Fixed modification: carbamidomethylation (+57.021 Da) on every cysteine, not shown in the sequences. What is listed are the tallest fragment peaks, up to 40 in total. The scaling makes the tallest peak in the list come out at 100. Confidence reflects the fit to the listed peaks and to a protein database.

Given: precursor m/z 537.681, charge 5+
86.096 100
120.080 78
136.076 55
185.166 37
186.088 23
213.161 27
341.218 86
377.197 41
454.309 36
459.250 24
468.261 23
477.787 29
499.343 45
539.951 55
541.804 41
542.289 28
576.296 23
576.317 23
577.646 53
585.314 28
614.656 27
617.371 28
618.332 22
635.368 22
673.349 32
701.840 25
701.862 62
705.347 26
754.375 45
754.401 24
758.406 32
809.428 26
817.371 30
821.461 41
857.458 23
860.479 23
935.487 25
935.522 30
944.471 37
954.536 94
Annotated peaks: {"y4": 499.343, "y8": 954.536, "y8(2+)": 477.787, "y9(2+)": 542.289, "y11(2+)": 673.349, "y12(2+)": 701.862, "y13(2+)": 758.406, "b2": 213.161, "b9": 821.461, "b10": 935.522, "b10(2+)": 468.261, "b11(2+)": 541.804, "b12(2+)": 585.314, "b10-H2O(2+)": 459.250, "b12-H2O(2+)": 576.296, "a2": 185.166, "imm(L/I)": 86.096, "imm(F)": 120.080}
Candidates, best first: {"VLRPPGGGSNFSLGFDEPTEQPVRK": "strong"}
Mods: none | Molecular formula: C119H186N34O37 | Intensity explained: 51% | Backbone bonds with an ion: 10 of 24 | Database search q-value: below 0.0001 | Protein match: Jupiter microtubule associated homolog 1 (JPT1, Q9UK76) | Protein's organism: Homo sapiens | Observed mass: 2683.369 Da | Residues whose order the peaks leave open: V1-L2, R3-S9, F15-D16, P18-Q21, P22-K25

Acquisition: Sample species: Homo sapiens. The enzyme used for digestion was trypsin. The peptides were measured on TripleTOF 5600.